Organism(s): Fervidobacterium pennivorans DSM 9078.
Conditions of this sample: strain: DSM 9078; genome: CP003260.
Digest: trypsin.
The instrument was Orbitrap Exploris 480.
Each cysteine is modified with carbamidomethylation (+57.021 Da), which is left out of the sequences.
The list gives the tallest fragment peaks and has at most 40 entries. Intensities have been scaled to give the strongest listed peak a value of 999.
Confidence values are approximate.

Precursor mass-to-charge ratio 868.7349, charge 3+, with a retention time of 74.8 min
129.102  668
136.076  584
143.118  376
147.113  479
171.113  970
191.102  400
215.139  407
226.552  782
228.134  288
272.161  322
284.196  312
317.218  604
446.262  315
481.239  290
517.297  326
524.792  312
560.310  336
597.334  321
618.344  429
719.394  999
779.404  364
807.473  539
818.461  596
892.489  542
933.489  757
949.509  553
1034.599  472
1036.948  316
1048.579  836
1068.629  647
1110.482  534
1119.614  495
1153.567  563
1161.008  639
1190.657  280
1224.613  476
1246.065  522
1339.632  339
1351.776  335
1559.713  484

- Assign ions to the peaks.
  147.113 → y1 +K
317.218 → y3 +GI
446.262 → y4 +E
517.297 → y5 +A
618.344 → y6 +T
719.394 → y7 +T
818.461 → y8 +V
933.489 → y9 +D
1153.567 → y11 +GY
1224.613 → y12 +A
1339.632 → y13 +D
1559.713 → y15 +GY
1036.948 → y19 2+
1110.482 → y20 2+ +F
1161.008 → y21 2+ +T
1246.065 → y23 2+ +GL
171.113 → b2 +IG
284.196 → b3 +L
129.102 → y1-H2O
143.118 → a2
215.139 → internal LT
272.161 → internal GLT
136.076 → immonium Y

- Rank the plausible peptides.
  IGLTFDTCHGYDAGYDVTTAEGIK
How sure: high

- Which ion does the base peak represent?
  The annotation at m/z 719.394 is y7, which stands for the last 7 residues (TTAEGIK), charge 1+.

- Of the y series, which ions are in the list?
  y1, y3, y4, y5, y6, y7, y8, y9, y11, y12, y13, y15, y19, y20, y21 and y23.

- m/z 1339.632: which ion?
  The peak at m/z 1339.632 is y13: the last 13 residues (DAGYDVTTAEGIK), charge 1+.